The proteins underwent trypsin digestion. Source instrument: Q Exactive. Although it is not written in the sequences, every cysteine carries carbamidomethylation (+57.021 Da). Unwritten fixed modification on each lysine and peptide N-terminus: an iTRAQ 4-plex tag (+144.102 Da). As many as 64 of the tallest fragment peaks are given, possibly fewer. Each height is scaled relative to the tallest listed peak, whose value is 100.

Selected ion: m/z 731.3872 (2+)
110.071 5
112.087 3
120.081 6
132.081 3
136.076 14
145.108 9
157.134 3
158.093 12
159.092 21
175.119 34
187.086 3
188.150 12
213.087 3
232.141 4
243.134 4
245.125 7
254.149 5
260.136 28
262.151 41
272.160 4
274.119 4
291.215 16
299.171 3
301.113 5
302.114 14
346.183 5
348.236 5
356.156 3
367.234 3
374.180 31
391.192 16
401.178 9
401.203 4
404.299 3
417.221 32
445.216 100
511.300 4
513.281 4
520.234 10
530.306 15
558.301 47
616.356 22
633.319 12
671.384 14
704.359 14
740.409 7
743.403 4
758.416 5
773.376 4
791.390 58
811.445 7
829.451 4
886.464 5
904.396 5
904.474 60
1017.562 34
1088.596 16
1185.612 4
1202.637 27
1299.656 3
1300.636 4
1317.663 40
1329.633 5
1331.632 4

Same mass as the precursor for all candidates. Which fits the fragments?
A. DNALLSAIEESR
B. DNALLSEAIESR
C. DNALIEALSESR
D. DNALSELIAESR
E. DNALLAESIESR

Best fit: A
Per candidate, the matched b and y ions number 18 for A, 15 for B, 13 for C, 11 for D and 13 for E.

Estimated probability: 0.99
Fragment annotation: 112.087 [R-NH3 immonium], 145.108 [intact tag], 158.093 [y1-NH3], 175.119 [y1], 232.141 [a1], 243.134 [int(IE)], 245.125 [y2-NH3], 254.149 [int(LSA-H2O)], 260.136 [b1], 262.151 [y2], 272.160 [int(LSA)], 299.171 [int(NAL)], 346.183 [a2], 374.180 [b2], 391.192 [y3], 401.203 [int(SAIE)], 417.221 [a3], 445.216 [b3], 520.234 [y4], 530.306 [a4], 558.301 [b4], 633.319 [y5], 671.384 [b5], 704.359 [y6], 740.409 [b6-H2O], 758.416 [b6], 773.376 [y7-H2O], 791.390 [y7], 811.445 [b7-H2O], 829.451 [b7], 886.464 [y8-H2O], 904.474 [y8], 1017.562 [y9], 1088.596 [y10], 1185.612 [y11-NH3], 1202.637 [y11]